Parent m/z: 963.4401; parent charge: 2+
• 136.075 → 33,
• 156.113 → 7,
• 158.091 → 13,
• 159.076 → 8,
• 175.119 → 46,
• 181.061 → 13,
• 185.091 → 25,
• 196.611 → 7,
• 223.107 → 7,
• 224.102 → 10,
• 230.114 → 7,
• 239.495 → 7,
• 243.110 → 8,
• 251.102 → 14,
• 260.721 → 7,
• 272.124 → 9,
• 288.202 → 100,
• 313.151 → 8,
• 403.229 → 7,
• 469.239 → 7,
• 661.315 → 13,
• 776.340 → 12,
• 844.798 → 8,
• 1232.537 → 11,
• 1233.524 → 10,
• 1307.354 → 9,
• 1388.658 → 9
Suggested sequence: AGTTSYLVNQDDEEDLR
Probability correct: 90%
Elemental formula: C79H124N22O34
Calculated monoisotopic mass: 1924.8650 Da
Bond coverage: 7 of 16
Precursor neutral mass: 1924.866 Da
Ions assigned: 136.075 imm Y | 158.091 y1-NH3 | 159.076 internal GT | 175.119 y1 | 223.107 internal SY-CO | 230.114 b3 | 243.110 internal NQ | 251.102 internal SY | 288.202 y2 | 313.151 b4-H2O | 403.229 y3 | 661.315 y5 | 776.340 y6 | 1232.537 y10

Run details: Protein digestion was performed with trypsin. Frag. method: HCD.